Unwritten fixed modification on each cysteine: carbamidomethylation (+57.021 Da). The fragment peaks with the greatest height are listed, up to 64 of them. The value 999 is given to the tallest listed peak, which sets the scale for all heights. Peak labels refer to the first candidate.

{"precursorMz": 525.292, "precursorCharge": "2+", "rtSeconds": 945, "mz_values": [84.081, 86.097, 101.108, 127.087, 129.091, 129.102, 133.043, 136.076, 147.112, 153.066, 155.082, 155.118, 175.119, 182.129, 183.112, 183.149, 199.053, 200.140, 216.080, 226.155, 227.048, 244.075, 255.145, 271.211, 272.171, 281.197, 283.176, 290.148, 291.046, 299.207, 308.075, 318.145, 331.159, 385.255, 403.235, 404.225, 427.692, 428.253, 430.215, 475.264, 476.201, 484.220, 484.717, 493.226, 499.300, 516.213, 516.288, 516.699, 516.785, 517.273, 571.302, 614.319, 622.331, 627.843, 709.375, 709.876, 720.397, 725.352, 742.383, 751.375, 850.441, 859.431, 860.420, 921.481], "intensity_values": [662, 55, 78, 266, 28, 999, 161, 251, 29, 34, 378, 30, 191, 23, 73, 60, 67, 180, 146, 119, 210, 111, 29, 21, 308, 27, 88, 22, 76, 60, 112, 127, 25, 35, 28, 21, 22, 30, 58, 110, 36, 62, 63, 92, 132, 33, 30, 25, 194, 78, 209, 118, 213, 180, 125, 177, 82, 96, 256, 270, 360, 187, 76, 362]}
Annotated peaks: 175.119 is y1; 404.225 is y3; 475.264 is y4; 622.331 is y5; 751.375 is y6; 850.441 is y7; 921.481 is y8; 200.140 is b2; 299.207 is b3; 428.253 is b4; 182.129 is b2-H2O; 183.112 is b2-NH3; 281.197 is b3-H2O; 101.108 is a1; 271.211 is a3; 516.288 is precursor-H2O(2+); 516.785 is precursor-NH3(2+); 84.081 is K-NH3 immonium
Rank 1: KAVEFATQR - 99%
Bond coverage: 7 of 8; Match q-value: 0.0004; Measured neutral mass: 1048.569 Da; Residues whose order the peaks leave open: T7-Q8

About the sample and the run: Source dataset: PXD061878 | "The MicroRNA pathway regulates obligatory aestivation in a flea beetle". The biological source of the sample is Psylliodes chrysocephalus. Conditions of this sample: material: whole body, adult females (pool of 4). Protein digestion was performed with trypsin. Setup: Q Exactive, HCD.